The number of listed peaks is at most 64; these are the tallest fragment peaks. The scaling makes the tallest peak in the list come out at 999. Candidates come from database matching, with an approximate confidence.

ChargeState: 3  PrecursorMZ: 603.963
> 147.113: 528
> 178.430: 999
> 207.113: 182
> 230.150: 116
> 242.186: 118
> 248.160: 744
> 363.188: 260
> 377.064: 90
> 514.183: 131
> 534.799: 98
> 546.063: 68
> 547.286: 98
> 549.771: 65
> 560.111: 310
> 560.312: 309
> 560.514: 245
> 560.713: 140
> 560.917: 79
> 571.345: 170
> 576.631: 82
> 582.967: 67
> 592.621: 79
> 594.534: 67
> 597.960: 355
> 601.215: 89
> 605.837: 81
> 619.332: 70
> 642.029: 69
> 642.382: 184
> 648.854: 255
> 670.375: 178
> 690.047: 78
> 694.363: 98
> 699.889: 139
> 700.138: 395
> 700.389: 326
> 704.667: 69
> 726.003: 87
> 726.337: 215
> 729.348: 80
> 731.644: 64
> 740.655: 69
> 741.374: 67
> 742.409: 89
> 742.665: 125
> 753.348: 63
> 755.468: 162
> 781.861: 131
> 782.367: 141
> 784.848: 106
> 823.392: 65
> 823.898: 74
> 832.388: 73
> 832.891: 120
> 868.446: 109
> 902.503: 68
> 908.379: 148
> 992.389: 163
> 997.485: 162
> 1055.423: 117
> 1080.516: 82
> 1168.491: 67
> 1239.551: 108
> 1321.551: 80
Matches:
* KITEVALM[Oxidation]GHLSC[Trioxidation]DTK 90%
Elemental formula: C74H128N20O28S2; Theoretical neutral mass: 1808.8648 Da; Intensity explained: 40%; Stretches of unproven order: K1-I2, T3-V5, G9-L11
Fragment annotation:
> 147.113: 528 y1
> 178.430: 999 unknown
> 207.113: 182 unknown
> 230.150: 116 y2-H2O
> 242.186: 118 b2
> 248.160: 744 y2
> 363.188: 260 y3
> 377.064: 90 unknown
> 514.183: 131 y4
> 534.799: 98 unknown
> 546.063: 68 unknown
> 547.286: 98 unknown
> 549.771: 65 unknown
> 560.111: 310 unknown
> 560.312: 309 unknown
> 560.514: 245 unknown
> 560.713: 140 unknown
> 560.917: 79 unknown
> 571.345: 170 b5
> 576.631: 82 unknown
> 582.967: 67 unknown
> 592.621: 79 unknown
> 594.534: 67 unknown
> 597.960: 355 precursor-H2O^3
> 601.215: 89 y5
> 605.837: 81 unknown
> 619.332: 70 unknown
> 642.029: 69 unknown
> 642.382: 184 b6
> 648.854: 255 b12^2
> 670.375: 178 unknown
> 690.047: 78 unknown
> 694.363: 98 unknown
> 699.889: 139 unknown
> 700.138: 395 unknown
> 700.389: 326 unknown
> 704.667: 69 unknown
> 726.003: 87 unknown
> 726.337: 215 unknown
> 729.348: 80 unknown
> 731.644: 64 unknown
> 740.655: 69 unknown
> 741.374: 67 unknown
> 742.409: 89 unknown
> 742.665: 125 unknown
> 753.348: 63 unknown
> 755.468: 162 b7
> 781.861: 131 b14^2
> 782.367: 141 b14^2 isotope
> 784.848: 106 y14^2
> 823.392: 65 unknown
> 823.898: 74 unknown
> 832.388: 73 b15^2
> 832.891: 120 b15^2 isotope
> 868.446: 109 unknown
> 902.503: 68 b8
> 908.379: 148 y8
> 992.389: 163 unknown
> 997.485: 162 unknown
> 1055.423: 117 y9
> 1080.516: 82 unknown
> 1168.491: 67 y10
> 1239.551: 108 unknown
> 1321.551: 80 unknown

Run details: The biological material was derived from Homo sapiens. Conditions of this sample: material: synovial fluid, immunoprecipitated; clinical group: rheumatoid arthritis. Digest: trypsin. Instrument and fragmentation method: Orbitrap Fusion Lumos, HCD.